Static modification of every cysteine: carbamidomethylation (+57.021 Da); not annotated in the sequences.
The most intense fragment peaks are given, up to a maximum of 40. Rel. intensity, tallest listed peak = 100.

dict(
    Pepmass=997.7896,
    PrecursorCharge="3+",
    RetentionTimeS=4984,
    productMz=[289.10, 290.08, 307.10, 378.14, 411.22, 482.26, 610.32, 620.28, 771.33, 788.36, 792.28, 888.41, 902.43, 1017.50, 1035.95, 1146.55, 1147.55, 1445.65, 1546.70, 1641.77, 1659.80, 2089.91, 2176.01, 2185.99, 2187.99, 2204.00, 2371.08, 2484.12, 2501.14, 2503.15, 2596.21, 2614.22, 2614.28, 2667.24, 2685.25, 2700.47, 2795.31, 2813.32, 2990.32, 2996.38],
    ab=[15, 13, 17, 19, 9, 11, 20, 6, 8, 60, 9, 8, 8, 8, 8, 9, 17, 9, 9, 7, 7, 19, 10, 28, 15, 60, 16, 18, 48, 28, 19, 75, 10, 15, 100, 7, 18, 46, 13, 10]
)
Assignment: LKIPECFEEPSDTLDDNSLPAEIAQC (very likely, 90%)
Chemical formula: C127H199N31O48S2
Precursor mass error: -1.9 ppm
Bonds covered: 10 of 25
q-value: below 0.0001
Precursor neutral mass: 2990.347 Da
Assigned peaks: 2685.25 = b24+, 2614.22 = b23+, 788.36 = y7+, 2204.00 = b19+, 2501.14 = b22+, 2813.32 = b25+, 2185.99 = b19-H2O+, 610.32 = internal PAEIAQ, 2596.21 = b23-H2O+, 378.14 = y3+, 2484.12 = b22-NH3+, 2795.31 = b25-H2O+, 307.10 = y2+, 2667.24 = b24-H2O+, 289.10 = y2-H2O+, 290.08 = y2-NH3+, 482.26 = internal PAEIA, 2176.01 = a19+, 1445.65 = b12+, 1546.70 = b13+, 792.28 = internal PECFEE, 411.22 = internal LPAE, 1146.55 = b9+, 1017.50 = b8+, 771.33 = y7-NH3+, 1641.77 = b14-H2O+, 1659.80 = b14+

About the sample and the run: Protease for the digest: trypsin. The mass spectrometer used for acquisition was timsTOF Pro.